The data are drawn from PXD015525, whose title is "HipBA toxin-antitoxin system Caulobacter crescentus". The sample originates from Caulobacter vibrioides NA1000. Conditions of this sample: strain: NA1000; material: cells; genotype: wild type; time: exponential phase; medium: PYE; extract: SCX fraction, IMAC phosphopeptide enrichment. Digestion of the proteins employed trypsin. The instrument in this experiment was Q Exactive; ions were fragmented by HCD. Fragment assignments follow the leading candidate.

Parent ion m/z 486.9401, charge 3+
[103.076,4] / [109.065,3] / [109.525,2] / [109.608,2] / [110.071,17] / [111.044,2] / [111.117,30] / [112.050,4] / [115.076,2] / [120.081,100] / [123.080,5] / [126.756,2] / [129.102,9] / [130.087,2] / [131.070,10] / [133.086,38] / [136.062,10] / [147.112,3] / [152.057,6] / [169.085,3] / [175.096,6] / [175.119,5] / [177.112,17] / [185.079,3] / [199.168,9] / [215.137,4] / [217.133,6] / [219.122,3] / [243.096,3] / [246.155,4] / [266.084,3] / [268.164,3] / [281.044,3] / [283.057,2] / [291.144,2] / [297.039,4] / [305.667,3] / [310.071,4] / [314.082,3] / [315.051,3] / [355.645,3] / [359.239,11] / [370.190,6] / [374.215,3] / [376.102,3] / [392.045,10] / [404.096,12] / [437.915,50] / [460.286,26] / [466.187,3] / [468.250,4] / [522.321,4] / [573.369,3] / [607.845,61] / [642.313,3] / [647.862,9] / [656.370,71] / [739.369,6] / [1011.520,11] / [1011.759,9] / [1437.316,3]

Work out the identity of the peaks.
y(1) +R 175.119, y(2) +A 246.155, y(3) +L 359.239, y(4) +T 460.286, y(5) +L 573.369, y(11)++ 607.845, y(12)++ +P 656.370, y(12)+++ 437.915, y(12)-NH3++ 647.862, a(2) 217.133, int(LT) 215.137, immonium F 120.081

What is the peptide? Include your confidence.
FPGDRLAELTLAR
Probability correct: 0.99